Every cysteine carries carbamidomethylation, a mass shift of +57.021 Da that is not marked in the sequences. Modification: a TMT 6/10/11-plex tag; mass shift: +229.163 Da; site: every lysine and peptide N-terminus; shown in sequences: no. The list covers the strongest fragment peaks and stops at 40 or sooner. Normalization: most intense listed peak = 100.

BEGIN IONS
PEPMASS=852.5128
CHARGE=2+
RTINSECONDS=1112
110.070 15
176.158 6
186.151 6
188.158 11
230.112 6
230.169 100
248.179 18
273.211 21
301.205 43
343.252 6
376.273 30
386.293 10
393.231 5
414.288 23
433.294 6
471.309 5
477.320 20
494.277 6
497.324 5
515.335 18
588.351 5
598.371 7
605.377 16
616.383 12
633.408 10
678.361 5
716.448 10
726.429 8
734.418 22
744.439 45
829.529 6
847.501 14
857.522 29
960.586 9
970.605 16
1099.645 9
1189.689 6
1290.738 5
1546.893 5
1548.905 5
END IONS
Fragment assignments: 230.169 is tag ion; 744.439 is b5; 301.205 is b1; 376.273 is y1; 857.522 is b6; 414.288 is b2; 734.418 is y4; 273.211 is a1; 477.320 is y2; 515.335 is b3; 970.605 is b7; 605.377 is y3; 847.501 is y5; 616.383 is b4; 716.448 is a5; 386.293 is a2; 1099.645 is b8; 960.586 is y6; 726.429 is b5-H2O; 598.371 is b4-H2O; 829.529 is a6; 230.112 is int(TQ); 1189.689 is y8; 588.351 is y3-NH3; 1290.738 is y9; 497.324 is b3-H2O
Top candidate: ALTTQLIEQTK - 99%
Chemical formula: C70[13C]8H136N16[15N]2O23 | Calculated mass: 1703.0235 Da | Mass error: -7.3 ppm | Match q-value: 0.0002 | Observed mass: 1703.011 Da | Residues whose order the peaks leave open: none

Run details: Peptides were produced with trypsin as the protease. Fragmentation method: HCD.